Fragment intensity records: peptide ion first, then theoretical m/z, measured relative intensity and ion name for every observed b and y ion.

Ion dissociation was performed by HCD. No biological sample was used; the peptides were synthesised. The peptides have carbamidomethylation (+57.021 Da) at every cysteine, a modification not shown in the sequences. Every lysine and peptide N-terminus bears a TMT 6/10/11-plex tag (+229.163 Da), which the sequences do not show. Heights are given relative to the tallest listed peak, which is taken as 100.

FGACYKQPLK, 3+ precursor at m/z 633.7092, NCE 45
376.2757 80 y(1)
377.2386 24 b(1)
434.2601 31 b(2)
489.3598 20 y(2)
505.2972 30 b(3)
536.3682 2 y(5)++
586.4125 100 y(3)
593.3282 17 b(6)++
617.8998 1 y(6)++
657.3575 14 b(7)++
665.3278 44 b(4)
697.9152 3 y(7)++
714.4711 10 y(4)
761.9445 3 y(9)++
762.4259 3 b(9)++
828.3912 22 b(5)
1313.7076 2 b(7)

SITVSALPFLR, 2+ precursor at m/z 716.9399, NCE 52
175.1190 92 y(1)
288.2030 15 y(2)
317.2022 100 b(1)
430.2863 55 b(2)
435.2714 2 y(3)
531.3340 79 b(3)
532.3242 27 y(4)
630.4024 35 b(4)
645.4083 3 y(5)
716.4454 5 y(6)
717.4344 47 b(5)
788.4716 16 b(6)
803.4774 3 y(7)
901.5556 2 b(7)
902.5458 2 y(8)
1003.5935 1 y(9)

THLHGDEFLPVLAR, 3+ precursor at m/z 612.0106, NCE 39
175.1190 34 y(1)
234.6420 5 b(2)++
246.1561 5 y(2)
278.1843 7 y(5)++
291.1841 2 b(3)++
331.2179 25 b(1)
359.2401 11 y(3)
359.7135 21 b(4)++
388.2242 12 b(5)++
445.7377 73 b(6)++
458.3085 10 y(4)
468.2768 100 b(2)
510.2590 68 b(7)++
555.3613 93 y(5)
581.3608 72 b(3)
583.7932 26 b(8)++
627.3355 8 y(11)++
640.3353 8 b(9)++
668.4454 19 y(6)
718.4198 5 b(4)
752.4070 2 y(13)++
815.5138 17 y(7)
890.4682 2 b(6)
944.5564 14 y(8)
1019.5108 2 b(7)
1059.5834 8 y(9)
1116.6047 26 y(10)
1253.6637 3 y(11)

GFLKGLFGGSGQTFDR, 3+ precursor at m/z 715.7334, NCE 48
175.1190 100 y(1)
219.1108 2 y(3)++
287.1917 38 b(1)
290.1459 6 y(2)
434.2601 42 b(2)
437.2143 6 y(3)
452.8047 9 b(4)++
481.3154 20 b(5)++
537.8574 15 b(6)++
538.2620 4 y(4)
547.3442 15 b(3)
611.3916 6 b(7)++
639.9023 4 b(8)++
666.3206 2 y(5)
668.4131 5 b(9)++
711.9291 3 b(10)++
723.3420 3 y(6)
740.4398 3 b(11)++
810.3741 1 y(7)
867.3955 3 y(8)
924.4170 6 y(9)
961.6235 2 b(5)
1071.4854 4 y(10)
1184.5695 1 y(11)
1241.5909 4 y(12)

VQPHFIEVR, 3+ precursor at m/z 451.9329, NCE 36
175.1190 21 y(1)
274.1874 41 y(2)
329.2386 35 b(1)
346.2081 22 b(4)++
400.7243 4 y(6)++
403.2299 9 y(3)
419.7423 7 b(5)++
449.2507 1 y(7)++
457.2972 100 b(2)
476.2843 2 b(6)++
516.3140 25 y(4)
540.8056 2 b(7)++
554.3500 5 b(3)
663.3824 46 y(5)
691.4089 6 b(4)
800.4413 9 y(6)
897.4941 4 y(7)

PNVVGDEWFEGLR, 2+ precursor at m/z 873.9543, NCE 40
175.1190 84 y(1)
288.2030 4 y(2)
327.2230 5 b(1)
345.2245 89 y(3)
441.2659 83 b(2)
474.2671 14 y(4)
540.3343 71 b(3)
621.3355 13 y(5)
639.4027 45 b(4)
696.4242 13 b(5)
807.4148 52 y(6)
811.4511 73 b(6)
936.4574 100 y(7)
940.4937 77 b(7)
1108.5059 32 y(9)
1126.5730 20 b(8)
1207.5742 25 y(10)
1273.6415 9 b(9)
1306.6426 9 y(11)
1420.6855 6 y(12)
1572.7896 16 b(12)